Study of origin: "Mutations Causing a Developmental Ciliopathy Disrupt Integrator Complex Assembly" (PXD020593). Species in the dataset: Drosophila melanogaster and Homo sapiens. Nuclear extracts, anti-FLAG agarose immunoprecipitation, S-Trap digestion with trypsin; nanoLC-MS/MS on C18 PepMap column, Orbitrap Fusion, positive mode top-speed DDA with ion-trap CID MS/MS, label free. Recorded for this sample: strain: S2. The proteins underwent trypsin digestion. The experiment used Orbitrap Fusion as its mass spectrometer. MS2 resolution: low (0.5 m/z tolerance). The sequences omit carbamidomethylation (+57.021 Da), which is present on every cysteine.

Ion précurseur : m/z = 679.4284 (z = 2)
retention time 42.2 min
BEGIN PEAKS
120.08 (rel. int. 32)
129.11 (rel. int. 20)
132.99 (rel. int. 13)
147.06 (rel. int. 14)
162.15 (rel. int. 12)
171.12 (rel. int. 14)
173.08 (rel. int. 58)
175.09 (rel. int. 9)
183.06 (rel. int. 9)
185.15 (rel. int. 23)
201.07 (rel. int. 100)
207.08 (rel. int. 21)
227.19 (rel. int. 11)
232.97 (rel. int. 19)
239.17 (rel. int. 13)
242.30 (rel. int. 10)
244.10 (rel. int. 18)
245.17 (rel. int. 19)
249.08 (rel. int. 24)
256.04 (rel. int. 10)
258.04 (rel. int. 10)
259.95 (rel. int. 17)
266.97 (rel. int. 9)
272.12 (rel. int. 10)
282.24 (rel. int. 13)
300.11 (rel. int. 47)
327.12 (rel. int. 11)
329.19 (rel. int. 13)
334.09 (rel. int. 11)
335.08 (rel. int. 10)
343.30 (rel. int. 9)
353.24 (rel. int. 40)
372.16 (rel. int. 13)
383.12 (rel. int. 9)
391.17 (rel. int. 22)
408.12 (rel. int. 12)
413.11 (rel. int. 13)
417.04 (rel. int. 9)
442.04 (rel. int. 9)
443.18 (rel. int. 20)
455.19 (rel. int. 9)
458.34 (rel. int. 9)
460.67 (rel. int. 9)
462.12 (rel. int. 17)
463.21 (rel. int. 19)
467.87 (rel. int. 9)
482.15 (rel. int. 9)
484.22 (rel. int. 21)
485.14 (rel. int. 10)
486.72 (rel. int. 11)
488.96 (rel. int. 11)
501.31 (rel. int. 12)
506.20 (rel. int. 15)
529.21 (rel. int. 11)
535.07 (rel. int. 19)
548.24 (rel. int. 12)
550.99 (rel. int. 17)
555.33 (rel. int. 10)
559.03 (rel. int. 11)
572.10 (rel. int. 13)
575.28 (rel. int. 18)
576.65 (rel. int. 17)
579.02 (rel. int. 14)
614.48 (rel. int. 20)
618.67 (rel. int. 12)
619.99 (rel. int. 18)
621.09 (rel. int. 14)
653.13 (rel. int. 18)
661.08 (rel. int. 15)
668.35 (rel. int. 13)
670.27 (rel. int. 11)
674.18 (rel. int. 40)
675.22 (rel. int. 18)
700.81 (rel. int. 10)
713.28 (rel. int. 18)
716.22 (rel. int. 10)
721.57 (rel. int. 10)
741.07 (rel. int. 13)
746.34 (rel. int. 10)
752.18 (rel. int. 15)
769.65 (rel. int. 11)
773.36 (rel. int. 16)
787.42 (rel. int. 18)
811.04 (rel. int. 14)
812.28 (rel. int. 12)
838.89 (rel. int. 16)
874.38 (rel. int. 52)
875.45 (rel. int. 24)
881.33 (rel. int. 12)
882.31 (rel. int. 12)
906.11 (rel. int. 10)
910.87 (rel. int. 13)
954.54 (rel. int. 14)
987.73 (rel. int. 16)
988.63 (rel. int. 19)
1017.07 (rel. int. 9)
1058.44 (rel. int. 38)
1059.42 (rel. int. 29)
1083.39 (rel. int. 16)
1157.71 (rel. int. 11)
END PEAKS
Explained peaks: 147.06 y1 +K; 391.17 y3 +ML; 462.12 y4 +A; 575.28 y5 +L; 674.18 y6 +V; 787.42 y7 +L; 874.38 y8 +S; 1058.44 y10 +AL; 1157.71 y11 +V; 201.07 b2 +SL; 300.11 b3 +V; 484.22 b5 +AL; 183.06 b2-H2O; 353.24 b4-H2O; 173.08 a2; 272.12 a3; 670.27 parent-H2O²⁺; 675.22 y6 13C; 875.45 y8 13C; 1059.42 y10 13C
Sequences that fit:
1. SLVALSLVLAMLK	0.99
Mods: none
Precursor mass error: +0.6 ppm
Explained intensity: 35%
Bonds covered: 9 of 12
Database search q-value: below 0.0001
Neutral mass: 1356.842 Da
Order taken from the database: S1-L2, A4-L5, M11-L12